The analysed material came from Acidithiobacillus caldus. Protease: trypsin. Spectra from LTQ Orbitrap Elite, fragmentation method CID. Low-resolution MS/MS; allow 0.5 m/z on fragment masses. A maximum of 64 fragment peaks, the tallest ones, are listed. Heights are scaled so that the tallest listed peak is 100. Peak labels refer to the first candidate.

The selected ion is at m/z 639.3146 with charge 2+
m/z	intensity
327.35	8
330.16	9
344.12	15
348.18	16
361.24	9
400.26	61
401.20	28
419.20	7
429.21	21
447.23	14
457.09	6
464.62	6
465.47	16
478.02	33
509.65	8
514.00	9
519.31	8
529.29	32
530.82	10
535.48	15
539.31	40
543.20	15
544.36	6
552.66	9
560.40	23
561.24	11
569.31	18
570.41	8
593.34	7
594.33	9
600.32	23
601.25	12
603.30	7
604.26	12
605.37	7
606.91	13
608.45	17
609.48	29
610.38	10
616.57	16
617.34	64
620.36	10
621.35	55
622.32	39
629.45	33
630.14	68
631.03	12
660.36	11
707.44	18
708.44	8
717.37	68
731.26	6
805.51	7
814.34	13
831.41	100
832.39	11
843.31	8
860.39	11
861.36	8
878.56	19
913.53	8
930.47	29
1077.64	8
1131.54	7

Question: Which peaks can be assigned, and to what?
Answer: 400.26 y4 | 529.29 y5 | 660.36 y6 | 717.37 y7 | 831.41 y8 | 930.47 y9 | 1077.64 y10 | 539.31 y10++ | 348.18 b3 | 447.23 b4 | 561.24 b5 | 814.34 y8-NH3 | 330.16 b3-H2O | 429.21 b4-H2O | 543.20 b5-H2O | 600.32 b6-H2O | 731.26 b7-H2O | 860.39 b8-H2O | 419.20 a4 | 630.14 p-H2O++ | 832.39 y8 iso1

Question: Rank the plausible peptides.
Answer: EAFVNGMEPGVK
Certainty: 99%